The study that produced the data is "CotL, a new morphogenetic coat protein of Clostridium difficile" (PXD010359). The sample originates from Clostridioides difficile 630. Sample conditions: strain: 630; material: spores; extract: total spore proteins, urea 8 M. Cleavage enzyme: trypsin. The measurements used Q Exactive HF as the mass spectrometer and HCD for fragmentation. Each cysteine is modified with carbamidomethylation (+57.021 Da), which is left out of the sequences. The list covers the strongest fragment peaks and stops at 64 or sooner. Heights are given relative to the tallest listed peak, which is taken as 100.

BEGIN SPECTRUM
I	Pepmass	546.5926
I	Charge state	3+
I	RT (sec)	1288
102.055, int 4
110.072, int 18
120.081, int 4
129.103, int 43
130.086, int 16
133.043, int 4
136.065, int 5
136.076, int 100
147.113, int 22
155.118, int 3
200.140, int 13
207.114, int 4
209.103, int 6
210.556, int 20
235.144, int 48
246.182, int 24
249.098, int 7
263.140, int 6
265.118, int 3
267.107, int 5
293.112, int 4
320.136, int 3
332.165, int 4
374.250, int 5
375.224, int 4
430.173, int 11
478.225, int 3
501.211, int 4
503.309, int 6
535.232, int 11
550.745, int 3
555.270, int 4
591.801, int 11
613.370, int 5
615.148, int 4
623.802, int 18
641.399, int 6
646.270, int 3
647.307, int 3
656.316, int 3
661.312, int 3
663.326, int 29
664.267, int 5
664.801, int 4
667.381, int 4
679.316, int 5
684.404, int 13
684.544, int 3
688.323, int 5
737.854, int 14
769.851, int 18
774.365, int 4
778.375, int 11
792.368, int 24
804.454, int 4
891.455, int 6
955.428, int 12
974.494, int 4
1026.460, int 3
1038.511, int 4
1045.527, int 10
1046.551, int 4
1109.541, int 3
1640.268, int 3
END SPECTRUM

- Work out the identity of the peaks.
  {"y1": 147.113, "y2": 246.182, "y3": 375.224, "y6": 778.375, "y7": 891.455, "y8": 1038.511, "y9": 1109.541, "y9^2+": 555.270, "y10^2+": 623.802, "y11^2+": 688.323, "y12^2+": 769.851, "b2": 263.140, "y1-18": 129.103, "y1-17": 130.086, "y8-64": 974.494, "y10-64^2+": 591.801, "y11-18^2+": 679.316, "y12-64^2+": 737.854, "a2": 235.144, "int(HA)": 209.103, "int(EH-18)": 249.098, "int(YE-28)": 265.118, "int(EH)": 267.107, "int(YE)": 293.112, "int(AM[Oxidation]L)": 332.165, "int(YEH)": 430.173, "int(YEHA)": 501.211, "immonium E": 102.055, "immonium H": 110.072, "immonium C(cam)": 133.043, "immonium Y": 136.076}

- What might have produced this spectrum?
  {"VYEHAM[Oxidation]LCDKEVK": "secure"}

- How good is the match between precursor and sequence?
  Expected m/z 546.5936; deviation -1.8 ppm.